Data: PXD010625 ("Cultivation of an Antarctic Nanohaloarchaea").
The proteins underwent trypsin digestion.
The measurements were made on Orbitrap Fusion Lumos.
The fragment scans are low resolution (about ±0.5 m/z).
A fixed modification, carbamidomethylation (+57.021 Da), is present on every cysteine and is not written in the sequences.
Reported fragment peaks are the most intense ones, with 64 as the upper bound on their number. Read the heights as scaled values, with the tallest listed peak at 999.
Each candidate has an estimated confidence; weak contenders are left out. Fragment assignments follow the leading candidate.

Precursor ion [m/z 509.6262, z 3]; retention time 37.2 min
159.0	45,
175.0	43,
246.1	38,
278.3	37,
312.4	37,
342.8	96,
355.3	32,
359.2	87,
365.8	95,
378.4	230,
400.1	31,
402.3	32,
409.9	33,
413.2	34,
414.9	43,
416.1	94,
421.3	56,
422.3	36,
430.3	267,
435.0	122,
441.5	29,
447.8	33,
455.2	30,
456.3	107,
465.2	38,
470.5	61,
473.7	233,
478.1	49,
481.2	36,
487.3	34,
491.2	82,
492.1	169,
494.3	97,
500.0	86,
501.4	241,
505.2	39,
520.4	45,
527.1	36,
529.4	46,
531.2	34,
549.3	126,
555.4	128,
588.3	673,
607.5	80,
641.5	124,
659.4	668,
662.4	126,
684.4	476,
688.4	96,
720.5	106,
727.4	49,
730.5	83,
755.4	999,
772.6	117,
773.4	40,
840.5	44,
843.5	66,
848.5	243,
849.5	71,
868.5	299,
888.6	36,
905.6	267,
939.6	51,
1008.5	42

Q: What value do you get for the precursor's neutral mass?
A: It is 1525.857 Da, since (m/z − 1.00728) × 3 gives that value.

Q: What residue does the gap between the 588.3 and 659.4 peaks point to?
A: A residue mass of 71.0, that of alanine (A), matches the observed gap of 71.1.

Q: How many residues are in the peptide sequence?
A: Residues: 15.

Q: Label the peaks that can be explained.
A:
359.2	y(3)
430.3	y(4)
501.4	y(5)
588.3	y(6)
659.4	y(7)
772.6	y(8)
843.5	y(9)
456.3	b(4)
555.4	b(5)
278.3	b(5)++
684.4	b(6)
342.8	b(6)++
755.4	b(7)
378.4	b(7)++
868.5	b(8)
435.0	b(8)++
939.6	b(9)
470.5	b(9)++
549.3	b(11)++
641.5	b(13)++
773.4	y(8) 13C

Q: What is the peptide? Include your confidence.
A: RLDAVEALASAALAR
Estimated probability: 99%

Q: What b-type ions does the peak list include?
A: b4, b5, b6, b7, b8, b9, b11 and b13.

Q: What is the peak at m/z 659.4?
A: m/z 659.4 corresponds to y(7), i.e. the last 7 residues (ASAALAR), charge 1+.